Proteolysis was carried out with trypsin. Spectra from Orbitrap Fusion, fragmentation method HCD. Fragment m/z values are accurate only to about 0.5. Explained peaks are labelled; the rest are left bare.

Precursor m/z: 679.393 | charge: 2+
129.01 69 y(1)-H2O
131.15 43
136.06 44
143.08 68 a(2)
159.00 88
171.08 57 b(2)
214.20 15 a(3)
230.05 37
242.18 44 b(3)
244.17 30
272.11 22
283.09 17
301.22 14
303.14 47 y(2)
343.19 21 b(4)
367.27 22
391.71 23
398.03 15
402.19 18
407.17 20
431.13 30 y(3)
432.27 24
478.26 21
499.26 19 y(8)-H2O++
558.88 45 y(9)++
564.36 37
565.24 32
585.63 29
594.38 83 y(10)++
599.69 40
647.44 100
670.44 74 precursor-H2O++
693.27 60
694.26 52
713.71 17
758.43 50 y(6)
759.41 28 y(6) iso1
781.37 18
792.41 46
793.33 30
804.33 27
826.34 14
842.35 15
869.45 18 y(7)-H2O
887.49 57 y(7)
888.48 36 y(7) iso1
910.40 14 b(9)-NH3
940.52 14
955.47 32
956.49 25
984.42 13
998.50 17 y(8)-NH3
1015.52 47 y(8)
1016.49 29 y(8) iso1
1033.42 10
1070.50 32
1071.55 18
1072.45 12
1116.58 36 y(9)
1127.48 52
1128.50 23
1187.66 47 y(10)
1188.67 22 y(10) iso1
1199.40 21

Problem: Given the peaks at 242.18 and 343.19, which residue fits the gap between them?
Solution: Delta = 101.01; match: threonine (T) (residue mass 101.05).

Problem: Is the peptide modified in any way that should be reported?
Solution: No, nothing to report.

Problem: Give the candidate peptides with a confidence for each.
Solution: AVATQELTLQRK
Conf.: confident
Other candidates: none close

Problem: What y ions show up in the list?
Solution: y2, y3, y6, y7, y8, y9 and y10.

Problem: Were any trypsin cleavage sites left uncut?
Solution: Uncut after R11; total 1.

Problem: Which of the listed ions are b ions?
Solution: b2, b3 and b4.